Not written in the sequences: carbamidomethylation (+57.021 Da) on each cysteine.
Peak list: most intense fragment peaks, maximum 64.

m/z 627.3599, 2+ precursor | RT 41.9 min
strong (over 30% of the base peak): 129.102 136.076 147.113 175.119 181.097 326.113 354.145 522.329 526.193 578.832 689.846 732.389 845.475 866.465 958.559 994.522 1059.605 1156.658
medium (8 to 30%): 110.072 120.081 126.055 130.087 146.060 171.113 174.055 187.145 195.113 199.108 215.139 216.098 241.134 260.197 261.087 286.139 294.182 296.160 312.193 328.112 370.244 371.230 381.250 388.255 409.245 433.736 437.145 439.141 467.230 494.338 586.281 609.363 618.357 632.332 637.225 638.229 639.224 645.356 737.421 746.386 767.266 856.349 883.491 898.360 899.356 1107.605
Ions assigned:
m/z 147.113: y1 +K
m/z 260.197: y2 +I
m/z 388.255: y3 +Q
m/z 645.356: y5 +QE
m/z 732.389: y6 +S
m/z 845.475: y7 +L
m/z 958.559: y8 +L
m/z 1059.605: y9 +T
m/z 1156.658: y10 +P
m/z 578.832: y10^2
m/z 195.113: b2 +PP
m/z 296.160: b3 +T
m/z 409.245: b4 +L
m/z 522.329: b5 +L
m/z 609.363: b6 +S
m/z 737.421: b7 +Q
m/z 866.465: b8 +E
m/z 994.522: b9 +Q
m/z 1107.605: b10 +I
m/z 129.102: y1-H2O
m/z 130.087: y1-NH3
m/z 370.244: y3-H2O
m/z 371.230: y3-NH3
m/z 381.250: a4
m/z 494.338: a5
m/z 618.357: parent-H2O^2
m/z 171.113: int. PT-CO
m/z 181.097: int. PT-H2O
m/z 187.145: int. TL-CO
m/z 199.108: int. PT
m/z 215.139: int. TL
m/z 216.098: int. SQ
m/z 294.182: int. PTL-H2O
m/z 312.193: int. PTL
Shortlist:
  PPTLLSQEQIK | 0.99
Formula: C56H96N14O18 | Mass error: +2.0 ppm | Explained intensity: 58% | Bond coverage: 10 of 10 | Organism: Homo sapiens | Order not shown by the fragments: none

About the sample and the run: The sample was obtained from Homo sapiens. The enzyme used for digestion was trypsin. Fragmentation by HCD.